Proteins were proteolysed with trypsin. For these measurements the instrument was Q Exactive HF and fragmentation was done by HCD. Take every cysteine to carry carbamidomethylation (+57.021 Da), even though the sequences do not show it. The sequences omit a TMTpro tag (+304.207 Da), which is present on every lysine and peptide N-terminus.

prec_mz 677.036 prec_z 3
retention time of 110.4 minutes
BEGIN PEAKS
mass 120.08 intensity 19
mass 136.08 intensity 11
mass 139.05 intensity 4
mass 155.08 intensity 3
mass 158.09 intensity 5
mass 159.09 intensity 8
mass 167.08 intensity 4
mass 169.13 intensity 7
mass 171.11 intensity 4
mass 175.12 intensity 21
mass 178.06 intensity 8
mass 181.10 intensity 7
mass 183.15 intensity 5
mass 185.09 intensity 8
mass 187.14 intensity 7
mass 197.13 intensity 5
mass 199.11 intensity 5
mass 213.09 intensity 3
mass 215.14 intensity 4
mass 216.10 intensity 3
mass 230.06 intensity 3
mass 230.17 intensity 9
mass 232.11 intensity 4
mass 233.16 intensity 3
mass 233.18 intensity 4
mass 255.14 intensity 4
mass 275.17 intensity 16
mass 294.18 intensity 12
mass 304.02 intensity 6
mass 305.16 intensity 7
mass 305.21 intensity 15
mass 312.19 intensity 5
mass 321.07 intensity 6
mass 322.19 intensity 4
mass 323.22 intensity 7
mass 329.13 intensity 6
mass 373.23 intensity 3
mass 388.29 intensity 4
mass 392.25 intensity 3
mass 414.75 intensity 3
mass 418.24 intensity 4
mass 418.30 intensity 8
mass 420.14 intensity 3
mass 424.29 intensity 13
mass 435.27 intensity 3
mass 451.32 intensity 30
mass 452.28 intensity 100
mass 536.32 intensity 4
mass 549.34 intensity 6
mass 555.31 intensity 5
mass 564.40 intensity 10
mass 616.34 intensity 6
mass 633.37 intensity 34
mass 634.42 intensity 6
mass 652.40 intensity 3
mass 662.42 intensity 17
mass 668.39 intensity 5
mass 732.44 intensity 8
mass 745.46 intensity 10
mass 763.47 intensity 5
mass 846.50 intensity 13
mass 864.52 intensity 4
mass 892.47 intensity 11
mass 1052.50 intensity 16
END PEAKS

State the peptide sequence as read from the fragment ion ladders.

The precursor at m/z 677.036, charge 3+, has a neutral mass of 2028.086 Da.

y ions: C-terminus first, starting mass water plus a proton (19.018):
y1 175.12: +156.10 = R
y2 322.19: +147.07 = F
y3 435.27: +113.08 = L/I
y4 536.32: +101.05 = T
y5 633.37: +97.05 = P
y6 732.44: +99.07 = V
y7 892.47: +160.03 = C(+57.02)
y8 1052.50: +160.03 = C(+57.02)
MH+ minus the last y ion: 976.59 = a gap, not read here

b series read N-terminus first; origin at a proton (1.007):
b1 452.28: +451.27 = F with the terminal +304.21
b2 549.34: +97.06 = P
b3 662.42: +113.08 = L/I
b4 763.47: +101.05 = T
b5 864.52: +101.05 = T

Given the precursor mass, the b ion at 864.52 and the y ion at 1052.50 break bonds that are 113.08 apart: L/I

Matched peptide: FPITTICCVPTLFR. Calculated mass: 2028.086 Da. The ladders do not distinguish L from I.

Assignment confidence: near certain
Marked peaks: 120.08 is immonium F, 158.09 is y1-NH3+, 169.13 is internal VP-CO, 171.11 is internal PT-CO, 175.12 is y1+, 181.10 is internal PT-H2O, 187.14 is internal IT-CO, 197.13 is internal VP, 199.11 is internal PT, 215.14 is internal IT, 294.18 is internal PIT-H2O, 305.16 is y2-NH3+, 305.21 is tag ion, 312.19 is internal PIT, 321.07 is internal CC, 322.19 is y2+, 418.24 is y3-NH3+, 420.14 is internal CCV, 424.29 is a1+, 435.27 is y3+, 452.28 is b1+, 536.32 is y4+, 549.34 is b2+, 616.34 is y5-NH3+, 633.37 is y5+, 634.42 is a3+, 662.42 is b3+, 732.44 is y6+, 745.46 is b4-H2O+, 763.47 is b4+, 846.50 is b5-H2O+, 864.52 is b5+, 892.47 is y7+, 1052.50 is y8+